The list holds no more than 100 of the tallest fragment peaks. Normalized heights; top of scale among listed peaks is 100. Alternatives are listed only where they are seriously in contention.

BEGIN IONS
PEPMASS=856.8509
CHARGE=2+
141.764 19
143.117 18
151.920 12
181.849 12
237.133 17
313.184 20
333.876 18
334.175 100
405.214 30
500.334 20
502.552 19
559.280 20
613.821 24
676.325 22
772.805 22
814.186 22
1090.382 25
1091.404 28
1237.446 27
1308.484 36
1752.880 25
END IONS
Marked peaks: y7 1090.382, y8 1237.446, y9 1308.484, b3 334.175, b4 405.214, a2 143.117
Likeliest peptide: GLYAAFDC[Glutathione]TATM[Oxidation]K
Assignment confidence: 35%
Not ruled out: none of these 65%
Observed mass: 1711.687 Da

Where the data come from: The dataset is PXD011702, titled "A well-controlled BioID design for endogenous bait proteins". The sample was prepared from Homo sapiens. Conditions of this sample: strain: HCT116; material: cells; treatment: doxorubicin and biotin; dose: doxorubicin 1 µM; biotin 50 µM; time: 24 h; medium: McCoy's 5A with dialyzed FBS; extract: streptavidin enrichment of biotinylated proteins. For digestion, trypsin was used. Acquisition instrument: Q Exactive. The peak lists were processed by MaxQuant, which moves fragments of known charge to their 1+ m/z.